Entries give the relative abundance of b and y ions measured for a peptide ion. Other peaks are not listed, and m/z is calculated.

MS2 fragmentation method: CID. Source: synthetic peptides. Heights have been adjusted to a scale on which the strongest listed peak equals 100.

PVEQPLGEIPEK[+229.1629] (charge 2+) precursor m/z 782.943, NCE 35
• 326.171 -- 4 (b3)
• 376.276 -- 20 (y1)
• 454.230 -- 23 (b4)
• 505.318 -- 2 (y2)
• 507.805 -- 5 (y7²⁺)
• 551.282 -- 2 (b5)
• 556.332 -- 12 (y8²⁺)
• 602.371 -- 100 (y3)
• 620.361 -- 7 (y9²⁺)
• 664.366 -- 8 (b6)
• 684.882 -- 3 (y10²⁺)
• 715.455 -- 30 (y4)
• 721.388 -- 5 (b7)
• 734.416 -- 3 (y11²⁺)
• 844.498 -- 8 (y5)
• 850.430 -- 16 (b8)
• 901.519 -- 22 (y6)
• 963.515 -- 36 (b9)
• 1014.603 -- 5 (y7)
• 1111.656 -- 71 (y8)
• 1189.610 -- 7 (b11)
• 1239.715 -- 2 (y9)
• 1368.757 -- 1 (y10)

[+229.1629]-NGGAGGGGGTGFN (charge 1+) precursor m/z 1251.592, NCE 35
• 401.235 -- 4 (b2)
• 458.256 -- 10 (b3)
• 529.293 -- 21 (b4)
• 586.315 -- 17 (b5)
• 643.336 -- 20 (b6)
• 666.284 -- 2 (y8)
• 700.358 -- 22 (b7)
• 723.306 -- 3 (y9)
• 757.379 -- 20 (b8)
• 794.343 -- 1 (y10)
• 814.401 -- 23 (b9)
• 851.364 -- 2 (y11)
• 908.386 -- 8 (y12)
• 915.448 -- 38 (b10)
• 972.470 -- 33 (b11)
• 1119.538 -- 100 (b12)

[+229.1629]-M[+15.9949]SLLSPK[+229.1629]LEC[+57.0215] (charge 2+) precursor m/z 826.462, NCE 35
• 377.206 -- 13 (b1)
• 421.175 -- 1 (y3)
• 464.238 -- 8 (b2)
• 538.305 -- 2 (y7²⁺)
• 577.322 -- 19 (b3)
• 594.847 -- 3 (y8²⁺)
• 616.378 -- 20 (b7²⁺)
• 638.363 -- 7 (y9²⁺)
• 672.920 -- 25 (b8²⁺)
• 690.406 -- 31 (b4)
• 737.441 -- 100 (b9²⁺)
• 777.438 -- 35 (b5)
• 778.433 -- 18 (y4)
• 874.491 -- 4 (b6)
• 875.486 -- 58 (y5)
• 962.518 -- 57 (y6)
• 1075.602 -- 33 (y7)
• 1188.686 -- 10 (y8)
• 1231.748 -- 3 (b7)
• 1275.718 -- 22 (y9)
• 1344.833 -- 1 (b8)

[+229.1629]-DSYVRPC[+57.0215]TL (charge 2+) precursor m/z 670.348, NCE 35
• 233.150 -- 3 (y2)
• 345.197 -- 63 (b1)
• 393.180 -- 5 (y3)
• 425.735 -- 51 (b5²⁺)
• 432.229 -- 20 (b2)
• 474.261 -- 5 (b6²⁺)
• 490.233 -- 45 (y4)
• 498.253 -- 2 (y8²⁺)
• 554.276 -- 20 (b7²⁺)
• 595.292 -- 68 (b3)
• 604.800 -- 54 (b8²⁺)
• 646.334 -- 46 (y5)
• 694.361 -- 54 (b4)
• 745.403 -- 20 (y6)
• 850.462 -- 45 (b5)
• 908.466 -- 23 (y7)
• 995.498 -- 100 (y8)

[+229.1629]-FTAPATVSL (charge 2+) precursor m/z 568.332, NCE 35
• 219.134 -- 43 (y2)
• 318.202 -- 8 (y3)
• 377.239 -- 5 (b1)
• 419.250 -- 8 (y4)
• 478.286 -- 3 (b2)
• 490.287 -- 5 (y5)
• 549.323 -- 68 (b3)
• 587.340 -- 25 (y6)
• 717.413 -- 15 (b5)
• 759.425 -- 3 (y8)
• 818.461 -- 33 (b6)
• 917.529 -- 100 (b7)

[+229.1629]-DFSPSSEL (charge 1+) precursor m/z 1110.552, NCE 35
• 345.197 -- 18 (b1)
• 492.266 -- 28 (b2)
• 532.261 -- 8 (y5)
• 579.298 -- 85 (b3)
• 619.293 -- 3 (y6)
• 676.350 -- 3 (b4)
• 763.382 -- 19 (b5)
• 766.362 -- 2 (y7)
• 850.414 -- 23 (b6)
• 979.457 -- 100 (b7)

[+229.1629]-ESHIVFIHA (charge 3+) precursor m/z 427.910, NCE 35
• 227.114 -- 16 (y2)
• 292.156 -- 65 (b3²⁺)
• 340.198 -- 6 (y3)
• 348.698 -- 44 (b4²⁺)
• 350.213 -- 6 (y6²⁺)
• 359.213 -- 18 (b1)
• 398.232 -- 100 (b5²⁺)
• 446.245 -- 9 (b2)
• 462.259 -- 22 (y8²⁺)
• 471.766 -- 74 (b6²⁺)
• 487.266 -- 39 (y4)
• 528.308 -- 55 (b7²⁺)
• 583.304 -- 89 (b3)
• 586.335 -- 80 (y5)
• 596.837 -- 5 (b8²⁺)
• 696.388 -- 4 (b4)
• 699.419 -- 20 (y6)
• 795.456 -- 1 (b5)

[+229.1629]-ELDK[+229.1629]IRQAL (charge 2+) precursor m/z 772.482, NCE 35
• 331.198 -- 6 (y3)
• 359.213 -- 14 (b1)
• 472.297 -- 11 (b2)
• 479.324 -- 52 (y6²⁺)
• 487.299 -- 9 (y4)
• 529.337 -- 5 (b5²⁺)
• 536.837 -- 4 (y7²⁺)
• 587.324 -- 100 (b3)
• 593.379 -- 21 (y8²⁺)
• 600.383 -- 8 (y5)
• 607.387 -- 39 (b6²⁺)
• 671.416 -- 23 (b7²⁺)
• 706.935 -- 45 (b8²⁺)
• 944.582 -- 8 (b4)
• 957.641 -- 80 (y6)
• 1057.666 -- 7 (b5)
• 1072.668 -- 9 (y7)
• 1185.752 -- 13 (y8)
• 1213.767 -- 1 (b6)

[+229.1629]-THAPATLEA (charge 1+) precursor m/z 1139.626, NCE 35
• 331.218 -- 2 (b1)
• 468.277 -- 32 (b2)
• 539.314 -- 92 (b3)
• 601.319 -- 15 (y6)
• 636.367 -- 3 (b4)
• 672.356 -- 6 (y7)
• 707.404 -- 17 (b5)
• 808.451 -- 18 (b6)
• 809.415 -- 20 (y8)
• 921.536 -- 44 (b7)
• 1050.578 -- 100 (b8)

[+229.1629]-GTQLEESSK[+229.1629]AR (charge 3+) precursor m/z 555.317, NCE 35
• 175.119 -- 22 (y1)
• 246.156 -- 4 (y2)
• 287.192 -- 5 (b1)
• 302.211 -- 2 (y3²⁺)
• 345.727 -- 15 (y4²⁺)
• 388.239 -- 10 (b2)
• 389.243 -- 100 (y5²⁺)
• 453.764 -- 98 (y6²⁺)
• 516.298 -- 44 (b3)
• 518.285 -- 15 (y7²⁺)
• 574.827 -- 6 (y8²⁺)
• 603.414 -- 8 (y3)
• 629.382 -- 37 (b4)
• 638.857 -- 7 (y9²⁺)
• 689.380 -- 15 (y10²⁺)
• 690.446 -- 6 (y4)
• 709.898 -- 30 (b9²⁺)
• 745.417 -- 96 (b10²⁺)
• 758.425 -- 59 (b5)
• 777.478 -- 8 (y5)
• 887.467 -- 29 (b6)
• 906.521 -- 5 (y6)
• 974.499 -- 2 (b7)
• 1035.563 -- 2 (y7)
• 1061.531 -- 1 (b8)
• 1148.647 -- 2 (y8)